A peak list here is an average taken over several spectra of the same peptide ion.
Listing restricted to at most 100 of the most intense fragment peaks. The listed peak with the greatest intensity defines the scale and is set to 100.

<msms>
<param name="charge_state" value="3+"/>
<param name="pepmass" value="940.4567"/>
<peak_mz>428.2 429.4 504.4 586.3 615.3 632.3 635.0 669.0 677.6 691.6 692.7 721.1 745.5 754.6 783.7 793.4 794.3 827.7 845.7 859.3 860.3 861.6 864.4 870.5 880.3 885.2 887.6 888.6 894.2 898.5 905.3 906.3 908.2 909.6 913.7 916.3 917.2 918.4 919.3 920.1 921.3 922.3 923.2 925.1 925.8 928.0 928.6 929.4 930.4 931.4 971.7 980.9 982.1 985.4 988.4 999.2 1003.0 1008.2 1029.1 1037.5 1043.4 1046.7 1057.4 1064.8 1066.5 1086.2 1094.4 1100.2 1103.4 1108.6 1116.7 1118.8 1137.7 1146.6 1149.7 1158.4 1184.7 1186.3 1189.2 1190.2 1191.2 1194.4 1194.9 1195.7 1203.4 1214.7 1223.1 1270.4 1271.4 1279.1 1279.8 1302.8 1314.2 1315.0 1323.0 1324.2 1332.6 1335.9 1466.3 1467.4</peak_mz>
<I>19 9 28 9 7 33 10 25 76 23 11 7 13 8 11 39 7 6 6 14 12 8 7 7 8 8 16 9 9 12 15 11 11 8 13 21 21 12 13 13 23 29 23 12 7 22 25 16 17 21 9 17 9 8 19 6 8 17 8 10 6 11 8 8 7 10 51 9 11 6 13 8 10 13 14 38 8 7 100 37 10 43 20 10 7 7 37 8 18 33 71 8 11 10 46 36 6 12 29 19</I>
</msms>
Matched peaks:
| m/z | ion |
|---|---|
| 504.4 | y4 |
| 632.3 | y5 +Q |
| 745.5 | y6 +L |
| 988.4 | y8 +EN |
| 1103.4 | y9 +D |
| 677.6 | y11²⁺ +HL |
| 721.1 | y12²⁺ +S |
| 887.6 | y14²⁺ +M(ox)W |
| 1146.6 | y18²⁺ |
| 845.7 | y20³⁺ +LE |
| 1332.6 | y21²⁺ +E |
| 1046.7 | b9 |
| 980.9 | b16²⁺ |
| 1094.4 | b18²⁺ +NL |
| 1158.4 | b19²⁺ +Q |
| 1223.1 | b20²⁺ +E |
| 1279.8 | b21²⁺ +L |
| 1323.0 | b22²⁺ +S |
| 615.3 | y5-NH3 |
| 793.4 | b13-H2O²⁺ |
| 1029.1 | b17-H2O²⁺ |
| 1149.7 | b19-H2O²⁺ |
| 859.3 | y7 or b14²⁺ |
Possible peptides:
1. GVELEYILEM(ox)WSHLDENLQELSR (0.99)
Modifications: oxidation on M10; Elemental formula: C124H191N31O42S; Calculated monoisotopic mass: 2818.3484 Da; Intensity explained: 34%; Stretches of unproven order: G1-V2, L4-E5, Y6-E9, M10-W11, H13-L14

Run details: Material from Rattus norvegicus was analysed. For these spectra the fragmentation method was CID. The fragment scans are low resolution (about ±0.5 m/z).